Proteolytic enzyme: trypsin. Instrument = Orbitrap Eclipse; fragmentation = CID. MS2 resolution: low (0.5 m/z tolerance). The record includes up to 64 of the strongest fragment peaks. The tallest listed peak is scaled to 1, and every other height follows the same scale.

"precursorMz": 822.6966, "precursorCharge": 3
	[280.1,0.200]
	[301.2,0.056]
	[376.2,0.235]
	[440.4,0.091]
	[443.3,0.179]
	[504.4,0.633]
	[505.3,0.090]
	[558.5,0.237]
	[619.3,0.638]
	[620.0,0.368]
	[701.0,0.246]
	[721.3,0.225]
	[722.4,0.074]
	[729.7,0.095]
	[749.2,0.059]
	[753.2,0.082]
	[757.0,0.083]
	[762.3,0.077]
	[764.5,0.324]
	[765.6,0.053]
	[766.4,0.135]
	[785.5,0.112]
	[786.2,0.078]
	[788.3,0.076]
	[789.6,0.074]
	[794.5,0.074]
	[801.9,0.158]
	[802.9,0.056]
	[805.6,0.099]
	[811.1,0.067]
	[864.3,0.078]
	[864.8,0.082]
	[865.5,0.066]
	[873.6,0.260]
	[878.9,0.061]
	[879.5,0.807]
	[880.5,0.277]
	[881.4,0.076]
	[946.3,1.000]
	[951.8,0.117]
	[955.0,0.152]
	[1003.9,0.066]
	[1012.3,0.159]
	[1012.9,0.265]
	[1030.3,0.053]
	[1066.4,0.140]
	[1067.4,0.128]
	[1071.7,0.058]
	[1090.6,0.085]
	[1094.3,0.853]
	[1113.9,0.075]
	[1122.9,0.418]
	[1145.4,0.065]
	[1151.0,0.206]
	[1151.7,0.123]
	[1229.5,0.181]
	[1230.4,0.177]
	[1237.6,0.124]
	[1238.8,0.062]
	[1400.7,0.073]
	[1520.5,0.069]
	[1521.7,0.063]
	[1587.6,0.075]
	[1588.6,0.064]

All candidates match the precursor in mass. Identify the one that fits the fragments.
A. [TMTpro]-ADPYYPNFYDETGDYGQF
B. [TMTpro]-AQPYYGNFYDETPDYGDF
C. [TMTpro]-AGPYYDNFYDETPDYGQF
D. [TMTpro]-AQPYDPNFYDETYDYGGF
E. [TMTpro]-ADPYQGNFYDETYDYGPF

D; [TMTpro]-AQPYDPNFYDETYDYGGF. b and y ions that find a matching peak: 1 for A, 3 for B, 2 for C, 15 for D and 3 for E.

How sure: almost certain
Peak annotations: 280.1 y3, 301.2 b3++, 376.2 b1, 440.4 b5++, 443.3 y4, 504.4 b2, 505.3 b2 iso1, 619.3 b8++, 701.0 b9++, 721.3 y6, 722.4 y6 iso1, 764.5 b4, 765.6 b4 iso1, 873.6 b12++, 879.5 b5, 880.5 b5 iso1, 946.3 b13-H2O++, 955.0 b13++, 1012.9 b14++, 1066.4 y9, 1090.6 b7, 1094.3 b15++, 1122.9 b16++, 1151.0 b17++, 1229.5 y10, 1230.4 y10 iso1, 1237.6 b8, 1238.8 b8 iso1, 1400.7 b9, 1587.6 y13, 1588.6 y13 iso1